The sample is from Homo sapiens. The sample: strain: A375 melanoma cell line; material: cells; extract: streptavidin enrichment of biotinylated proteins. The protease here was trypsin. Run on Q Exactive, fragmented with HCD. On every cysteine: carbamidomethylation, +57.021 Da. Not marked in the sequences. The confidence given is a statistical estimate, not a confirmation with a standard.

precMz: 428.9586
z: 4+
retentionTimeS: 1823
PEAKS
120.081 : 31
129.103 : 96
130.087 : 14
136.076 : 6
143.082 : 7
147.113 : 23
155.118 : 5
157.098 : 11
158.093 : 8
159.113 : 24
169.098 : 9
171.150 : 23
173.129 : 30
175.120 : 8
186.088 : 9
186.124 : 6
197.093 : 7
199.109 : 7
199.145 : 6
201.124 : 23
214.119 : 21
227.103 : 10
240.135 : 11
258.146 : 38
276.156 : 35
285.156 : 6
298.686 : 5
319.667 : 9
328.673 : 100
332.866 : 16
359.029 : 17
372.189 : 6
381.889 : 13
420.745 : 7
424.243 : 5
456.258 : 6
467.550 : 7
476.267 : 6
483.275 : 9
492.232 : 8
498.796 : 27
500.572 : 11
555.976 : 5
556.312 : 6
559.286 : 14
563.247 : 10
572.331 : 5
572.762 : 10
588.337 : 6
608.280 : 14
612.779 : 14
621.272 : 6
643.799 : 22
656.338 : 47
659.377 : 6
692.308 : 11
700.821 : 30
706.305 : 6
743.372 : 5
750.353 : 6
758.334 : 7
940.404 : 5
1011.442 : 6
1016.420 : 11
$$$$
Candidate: GGVVNAAKEEHETDEK
Confidence: very strong
Modified residues: none; Formula: C70H113N21O29; Monoisotopic mass: 1711.8013 Da; Mass error: +2.3 ppm; Bond coverage: 11 of 15
Marked peaks: y1-H2O at 129.103 | y2-H2O at 258.146 | y2 at 276.156 | y12++ at 700.821 | y1 at 147.113 | y11++ at 643.799 | b3 at 214.119 | y10++ at 608.280 | y1-NH3 at 130.087 | y12-NH3++ at 692.308 | y13+++ at 500.572 | y8 at 1016.420 | y9++ at 572.762 | y4 at 492.232 | y12+++ at 467.550 | y6 at 758.334 | y13++ at 750.353 | y5 at 621.272 | internal VNA at 285.156 | a3 at 186.124